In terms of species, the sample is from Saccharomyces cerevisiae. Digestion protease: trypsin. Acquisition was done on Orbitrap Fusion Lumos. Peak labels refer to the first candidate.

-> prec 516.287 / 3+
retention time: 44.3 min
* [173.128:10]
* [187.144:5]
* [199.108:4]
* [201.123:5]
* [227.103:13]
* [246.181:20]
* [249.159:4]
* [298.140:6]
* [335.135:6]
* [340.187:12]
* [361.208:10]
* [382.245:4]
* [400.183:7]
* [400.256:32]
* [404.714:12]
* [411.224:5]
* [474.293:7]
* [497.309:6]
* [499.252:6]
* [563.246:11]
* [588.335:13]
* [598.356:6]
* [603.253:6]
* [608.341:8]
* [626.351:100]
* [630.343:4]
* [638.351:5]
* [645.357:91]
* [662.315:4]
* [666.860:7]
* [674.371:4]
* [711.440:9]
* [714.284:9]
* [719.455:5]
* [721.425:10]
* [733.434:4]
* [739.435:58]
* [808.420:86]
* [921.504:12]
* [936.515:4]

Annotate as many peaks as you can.
246.181	y2 +VK
361.208	y3 +D
474.293	y4 +L
588.335	y5 +N
645.357	y6 +G
808.420	y7 +Y
404.714	y7(2+)
921.504	y8 +I
400.256	b4
497.309	b5 +P
249.159	b5(2+)
626.351	b6 +E
739.435	b7 +I
199.108	b2-NH3
382.245	b4-H2O
608.341	b6-H2O
721.425	b7-H2O
598.356	a6
711.440	a7
173.128	internal-SI-CO
201.123	internal-SI
227.103	internal-PE
298.140	internal-APE
335.135	internal-YGN
340.187	internal-PEI
400.183	internal-GNLD
411.224	internal-IAPE

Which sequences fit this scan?
#1 KSIAPEIYGNLDVK, probability 99%

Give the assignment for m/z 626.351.
The annotation at m/z 626.351 is b6, which stands for the first 6 residues (KSIAPE), charge 1+.